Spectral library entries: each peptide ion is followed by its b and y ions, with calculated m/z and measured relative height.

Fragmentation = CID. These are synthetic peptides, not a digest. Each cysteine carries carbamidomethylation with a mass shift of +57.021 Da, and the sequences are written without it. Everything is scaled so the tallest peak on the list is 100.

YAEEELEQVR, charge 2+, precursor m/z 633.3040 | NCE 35
175.12(1) y1;235.11(32) b2;274.19(27) y2;
322.69(1) y5^2;364.15(22) b3;387.21(1) y6^2;
402.25(60) y3;493.19(26) b4;516.25(21) y8^2;
531.29(100) y4;551.77(4) y9^2;622.24(28) b5;
644.37(77) y5;735.32(39) b6;773.42(66) y6;
864.36(28) b7;902.46(66) y7;992.42(22) b8;
1031.50(69) y8;1091.49(46) b9;1102.54(8) y9

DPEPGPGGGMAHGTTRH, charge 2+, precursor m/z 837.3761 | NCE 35
312.18(1) y2;342.13(1) b3;413.23(1) y3;
439.18(1) b4;484.23(1) y9^2;496.20(1) b5;
514.27(1) y4;541.25(1) y11^2;571.29(2) y5;
580.74(1) b13^2;589.78(2) y12^2;593.26(1) b6;
618.29(1) y13^2;631.27(1) b14^2;650.28(1) b7;
666.81(45) y14^2;707.30(1) b8;708.35(1) y6;
731.34(5) y15^2;759.84(2) b16^2;764.32(1) b9;
779.86(100) y16^2;895.36(1) b10;910.43(1) y8;
966.40(1) b11;967.45(1) y9;1024.47(1) y10;
1081.50(1) y11;1103.46(1) b12;1160.48(1) b13;
1178.55(1) y12;1235.57(1) y13;1261.53(1) b14;
1332.62(1) y14;1362.57(1) b15;1461.67(1) y15;
1518.68(1) b16

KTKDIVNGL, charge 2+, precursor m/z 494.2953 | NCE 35
189.12(22) y2;230.15(9) b2;237.14(1) b4^2;
293.68(1) b5^2;303.17(38) y3;343.22(5) b6^2;
358.24(14) b3;379.72(1) y7^2;400.24(22) b7^2;
402.23(10) y4;428.75(25) b8^2;430.25(1) y8^2;
473.27(35) b4;515.32(25) y5;586.36(37) b5;
630.35(4) y6;685.42(100) b6;758.44(21) y7;
799.47(25) b7;856.49(6) b8;859.49(81) y8

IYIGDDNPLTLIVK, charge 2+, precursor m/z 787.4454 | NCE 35
246.18(3) y2;277.15(14) b2;359.27(6) y3;
390.24(5) b3;392.27(1) y7^2;447.26(1) b4;
449.29(1) y8^2;472.35(6) y4;562.29(3) b5;
564.32(1) y10^2;573.40(6) y5;592.83(1) y11^2;
649.37(100) y12^2;677.31(3) b6;686.48(1) y6;
730.90(13) y13^2;783.53(1) y7;791.36(1) b7;
888.41(1) b8;897.58(11) y8;1001.49(2) b9;
1012.60(10) y9;1102.54(2) b10;1127.63(10) y10;
1184.65(53) y11;1215.63(4) b11;1297.74(28) y12;
1328.71(5) b12;1427.78(3) b13;1460.80(1) y13

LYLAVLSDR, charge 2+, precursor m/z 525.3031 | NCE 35
175.12(2) y1;245.63(1) y4^2;277.15(45) b2;
290.15(11) y2;295.17(1) y5^2;377.18(52) y3;
387.23(6) y7^2;390.24(30) b3;461.28(31) b4;
468.76(2) y8^2;490.26(72) y4;560.34(45) b5;
589.33(54) y5;660.37(61) y6;673.43(39) b6;
760.46(7) b7;773.45(100) y7;875.49(1) b8;
936.51(3) y8

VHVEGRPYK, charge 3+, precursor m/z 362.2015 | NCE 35
119.07(1) b2^2;147.11(2) y1;204.12(1) y3^2;
233.13(1) b4^2;237.13(33) b2;282.17(1) y4^2;
310.68(44) y5^2;336.20(5) b3;339.69(2) b6^2;
375.20(4) y6^2;388.21(1) b7^2;407.23(4) y3;
424.73(100) y7^2;465.25(10) b4;469.75(8) b8^2;
493.26(22) y8^2;522.27(1) b5;563.33(1) y4;
620.35(5) y5;678.37(1) b6;749.39(2) y6;
775.42(1) b7;848.46(1) y7

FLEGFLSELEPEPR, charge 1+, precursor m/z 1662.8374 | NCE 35
498.27(20) y4;594.29(1) b5;627.31(2) y5;
707.38(1) b6;740.39(13) y6;794.41(1) b7;
869.44(3) y7;923.45(2) b8;956.47(5) y8;
1036.54(2) b9;1069.55(3) y9;1165.58(4) b10;
1216.62(4) y10;1262.63(1) b11;1273.64(100) y11;
1391.67(2) b12;1402.68(7) y12;1515.77(3) y13

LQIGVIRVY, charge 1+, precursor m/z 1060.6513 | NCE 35
355.23(5) b3;412.26(2) b4;437.25(4) y3;
511.32(11) b5;550.33(4) y4;624.41(7) b6;
649.40(2) y5;706.42(9) y6;780.51(100) b7;
819.51(13) y7;879.58(29) b8;947.57(3) y8

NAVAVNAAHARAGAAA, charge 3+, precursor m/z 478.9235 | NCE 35
161.09(1) y2;186.09(10) b2;258.65(1) y6^2;
285.16(24) b3;289.15(1) y4;294.17(1) y7^2;
356.19(4) b4;360.19(1) y5;362.70(1) y8^2;
398.21(1) y9^2;433.73(1) y10^2;455.26(2) b5;
460.24(1) b10^2;490.75(4) y11^2;516.29(1) y6;
538.29(1) b11^2;540.29(15) y12^2;569.30(1) b6;
575.81(100) y13^2;587.33(1) y7;602.32(1) b13^2;
625.34(86) y14^2;637.84(1) b14^2;640.34(1) b7;
660.86(5) y15^2;673.36(3) b15^2;711.38(1) b8;
724.38(1) y8;795.42(1) y9;866.46(1) y10;
980.50(1) y11

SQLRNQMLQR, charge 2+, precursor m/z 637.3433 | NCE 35
216.10(21) b2;300.17(5) b5^2;303.18(18) y2;
329.18(11) b3;338.18(3) y5^2;364.20(7) b6^2;
395.21(4) y6^2;416.26(32) y3;429.72(11) b7^2;
473.26(20) y7^2;485.28(32) b4;486.26(20) b8^2;
529.80(42) y8^2;547.30(38) y4;550.29(25) b9^2;
599.33(48) b5;675.36(42) y5;727.38(40) b6;
789.40(89) y6;858.43(47) b7;945.50(5) y7;
971.51(79) b8;1058.59(3) y8;1099.57(100) b9

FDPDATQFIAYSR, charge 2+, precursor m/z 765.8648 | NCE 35
262.15(2) y2;263.10(1) b2;360.16(1) b3;
425.21(4) y3;475.18(1) b4;493.26(1) y8^2;
496.25(9) y4;546.22(4) b5;586.29(1) y10^2;
609.34(4) y5;634.82(100) y11^2;647.27(2) b6;
692.33(2) y12^2;756.40(16) y6;775.33(2) b7;
884.46(4) y7;922.39(3) b8;985.51(6) y8;
1035.48(6) b9;1056.55(3) y9;1106.52(4) b10;
1171.57(1) y10;1268.63(3) y11;1269.58(7) b11;
1356.61(1) b12;1383.65(1) y12

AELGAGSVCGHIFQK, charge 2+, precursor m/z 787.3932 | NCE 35
275.17(3) y2;314.17(2) b3;371.19(3) b4;
422.24(28) y3;442.23(5) b5;445.22(1) y7^2;
494.76(2) y8^2;499.25(3) b6;520.23(1) b11^2;
535.32(15) y4;538.27(1) y9^2;566.78(11) y10^2;
576.78(1) b12^2;586.28(3) b7;602.30(11) y11^2;
630.81(47) y12^2;650.31(3) b13^2;672.38(9) y5;
685.35(4) b8;687.35(100) y13^2;714.34(7) b14^2;
729.40(24) y6;751.87(6) y14^2;845.38(4) b9;
889.43(54) y7;902.40(1) b10;988.50(23) y8;
1039.46(18) b11;1075.54(20) y9;1132.56(57) y10;
1152.55(37) b12;1203.59(9) y11;1260.62(17) y12;
1299.61(19) b13;1373.70(4) y13;1427.67(11) b14;
1502.74(1) y14

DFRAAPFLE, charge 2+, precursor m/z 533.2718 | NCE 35
261.14(17) y2;263.10(2) b2;329.67(1) b6^2;
402.22(3) y7^2;403.20(2) b7^2;408.21(1) y3;
419.20(4) b3;459.75(100) b8^2;475.76(1) y8^2;
490.24(4) b4;505.27(86) y4;561.28(84) b5;
576.30(2) y5;647.34(2) y6;658.33(3) b6;
803.44(2) y7;805.40(32) b7;918.48(72) b8

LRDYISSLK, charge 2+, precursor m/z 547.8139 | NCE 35
260.20(12) y2;270.19(10) b2;274.18(5) y5^2;
331.19(1) b5^2;347.23(11) y3;374.70(2) b6^2;
385.22(25) b3;413.22(1) y7^2;418.22(4) b7^2;
434.26(23) y4;474.76(1) b8^2;491.27(7) y8^2;
661.37(31) b5;710.41(13) y6;748.40(20) b6;
825.44(22) y7;835.43(58) b7;948.51(100) b8;
981.54(1) y8